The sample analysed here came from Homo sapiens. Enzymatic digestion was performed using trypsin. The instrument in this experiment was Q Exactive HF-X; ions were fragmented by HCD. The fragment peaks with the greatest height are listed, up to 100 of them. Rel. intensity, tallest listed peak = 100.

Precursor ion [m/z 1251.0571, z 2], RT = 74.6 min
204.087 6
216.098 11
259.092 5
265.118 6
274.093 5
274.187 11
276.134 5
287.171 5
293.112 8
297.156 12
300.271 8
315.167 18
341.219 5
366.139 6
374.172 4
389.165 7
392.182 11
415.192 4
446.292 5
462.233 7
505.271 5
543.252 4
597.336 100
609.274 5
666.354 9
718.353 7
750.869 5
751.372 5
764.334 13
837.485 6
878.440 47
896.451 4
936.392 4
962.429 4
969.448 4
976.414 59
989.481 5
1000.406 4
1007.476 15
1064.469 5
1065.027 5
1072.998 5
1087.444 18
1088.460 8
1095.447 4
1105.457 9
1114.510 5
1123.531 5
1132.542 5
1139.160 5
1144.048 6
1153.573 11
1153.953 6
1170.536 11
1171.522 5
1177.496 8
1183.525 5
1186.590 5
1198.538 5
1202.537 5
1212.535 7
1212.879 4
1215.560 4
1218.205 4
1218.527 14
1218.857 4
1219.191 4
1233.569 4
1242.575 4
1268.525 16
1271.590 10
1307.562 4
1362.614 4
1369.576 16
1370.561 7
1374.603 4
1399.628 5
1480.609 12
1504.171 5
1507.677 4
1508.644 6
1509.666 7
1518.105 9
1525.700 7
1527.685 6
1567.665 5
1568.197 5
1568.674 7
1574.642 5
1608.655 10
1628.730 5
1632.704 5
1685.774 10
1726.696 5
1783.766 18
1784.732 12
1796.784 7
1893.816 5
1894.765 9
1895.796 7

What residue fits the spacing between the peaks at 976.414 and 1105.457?
Gap: 129.043 | Match: glutamate (E) | Residue mass: 129.043

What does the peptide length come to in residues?
Its length is 21 residues.

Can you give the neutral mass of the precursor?
The value is 2500.100 Da, the product of (m/z − 1.00728) and 2.

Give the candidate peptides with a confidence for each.
NTVFQQGTQQTYEPDS(ph)PPEVR
Reliability: 99%

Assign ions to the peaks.
274.187 y2, 597.336 y5, 764.334 y6, 976.414 y8, 1105.457 y9, 1268.525 y10, 1369.576 y11, 1783.766 y15, 216.098 b2, 315.167 b3, 462.233 b4, 718.353 b6, 1132.542 b10, 1525.700 b13, 666.354 y6-H3PO4, 878.440 y8-H3PO4, 1007.476 y9-H3PO4, 1087.444 y9-H2O, 1170.536 y10-H3PO4, 1271.590 y11-H3PO4, 1480.609 y12-NH3, 1608.655 y13-NH3, 1685.774 y15-H3PO4, 1893.816 y16-H2O, 1894.765 y16-NH3, 297.156 b3-H2O, 1215.560 b11-H2O, 1507.677 b13-H2O, 287.171 a3, 265.118 int TY, 276.134 int FQ, 293.112 int YE, 415.192 int QQGT

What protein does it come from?
5'-3' DNA helicase ZGRF1 (ZGRF1, Q86YA3), residues 849 to 869.

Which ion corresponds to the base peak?
It is y5 at m/z 597.336: the last 5 residues (PPEVR), charge 1+.